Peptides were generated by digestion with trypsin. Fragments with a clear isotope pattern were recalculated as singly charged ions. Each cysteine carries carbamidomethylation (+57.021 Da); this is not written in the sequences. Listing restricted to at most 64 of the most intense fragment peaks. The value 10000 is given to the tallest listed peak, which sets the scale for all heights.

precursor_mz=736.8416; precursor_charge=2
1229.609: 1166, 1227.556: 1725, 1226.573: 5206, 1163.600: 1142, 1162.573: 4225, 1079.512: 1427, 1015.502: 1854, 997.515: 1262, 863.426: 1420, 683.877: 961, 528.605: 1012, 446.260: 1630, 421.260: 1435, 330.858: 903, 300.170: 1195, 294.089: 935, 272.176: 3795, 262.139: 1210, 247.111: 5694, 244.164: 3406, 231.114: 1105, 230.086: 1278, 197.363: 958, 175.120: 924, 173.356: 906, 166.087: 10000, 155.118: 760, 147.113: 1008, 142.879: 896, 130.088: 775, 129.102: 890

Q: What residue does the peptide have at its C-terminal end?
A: K, that is, lysine.

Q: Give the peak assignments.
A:
y1 +K 147.113
y2 +D 262.139
y4 +AL 446.260
y8 863.426
y10 +DT 1079.512
y11 +F 1226.573
b2 +VM[+15.9949] 247.111
y1-H2O 129.102
y1-NH3 130.088
y10-CH4SO 1015.502
y11-CH4SO 1162.573

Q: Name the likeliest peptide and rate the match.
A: VM[+15.9949]FDTAM[+15.9949]QAALDK
Est. probability: 0.99

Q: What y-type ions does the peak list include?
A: y1, y2, y4, y8, y10 and y11.

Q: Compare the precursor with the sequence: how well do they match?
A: Expected m/z 736.8416; deviation 0.0 ppm.

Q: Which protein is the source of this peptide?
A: alpha-1,2-Mannosidase (LOC113500731, A0A7E5W9V0, Trichoplusia ni), residues 438 to 450.

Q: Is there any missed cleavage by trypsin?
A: Zero missed sites.